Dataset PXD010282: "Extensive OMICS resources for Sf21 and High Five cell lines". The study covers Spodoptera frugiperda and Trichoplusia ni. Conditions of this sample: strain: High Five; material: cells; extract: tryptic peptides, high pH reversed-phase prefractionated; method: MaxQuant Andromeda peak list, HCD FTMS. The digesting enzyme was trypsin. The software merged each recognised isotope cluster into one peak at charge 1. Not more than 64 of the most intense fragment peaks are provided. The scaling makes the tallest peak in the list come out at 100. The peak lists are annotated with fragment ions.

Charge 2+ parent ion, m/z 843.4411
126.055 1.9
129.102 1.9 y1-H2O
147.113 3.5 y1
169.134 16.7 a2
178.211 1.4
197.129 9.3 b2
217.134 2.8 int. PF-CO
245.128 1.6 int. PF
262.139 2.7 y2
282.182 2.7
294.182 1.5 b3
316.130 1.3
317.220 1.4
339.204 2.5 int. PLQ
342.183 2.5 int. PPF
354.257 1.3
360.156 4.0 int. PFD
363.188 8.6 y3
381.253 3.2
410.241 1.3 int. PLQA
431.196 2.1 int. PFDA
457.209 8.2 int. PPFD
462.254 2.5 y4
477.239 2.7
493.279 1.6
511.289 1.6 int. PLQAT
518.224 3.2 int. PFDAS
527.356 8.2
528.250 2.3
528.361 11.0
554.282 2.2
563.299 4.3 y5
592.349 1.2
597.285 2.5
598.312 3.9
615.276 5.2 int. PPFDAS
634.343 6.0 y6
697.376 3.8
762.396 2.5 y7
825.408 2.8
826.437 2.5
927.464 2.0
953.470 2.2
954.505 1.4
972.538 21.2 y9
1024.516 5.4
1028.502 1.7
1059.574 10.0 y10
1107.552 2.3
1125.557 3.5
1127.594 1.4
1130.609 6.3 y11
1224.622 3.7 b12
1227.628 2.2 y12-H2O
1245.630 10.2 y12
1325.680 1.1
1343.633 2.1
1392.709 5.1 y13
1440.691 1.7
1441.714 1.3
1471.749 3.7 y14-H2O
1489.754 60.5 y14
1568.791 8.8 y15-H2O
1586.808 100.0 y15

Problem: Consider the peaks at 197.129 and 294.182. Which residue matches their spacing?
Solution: The gap equals 97.053 and corresponds to proline (P), which has a residue mass of 97.053.

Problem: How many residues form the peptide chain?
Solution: The peptide is 16 residues long.

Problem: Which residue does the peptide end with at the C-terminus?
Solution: K, lysine.

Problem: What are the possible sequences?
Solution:
1. VPPFDASPLQATVTDK | 99%

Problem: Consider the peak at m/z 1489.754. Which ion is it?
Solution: For m/z 1489.754, the assignment is y14: the last 14 residues (PFDASPLQATVTDK), charge 1+.

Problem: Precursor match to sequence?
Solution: The error is +0.3 ppm, given a calculated m/z of 843.4409.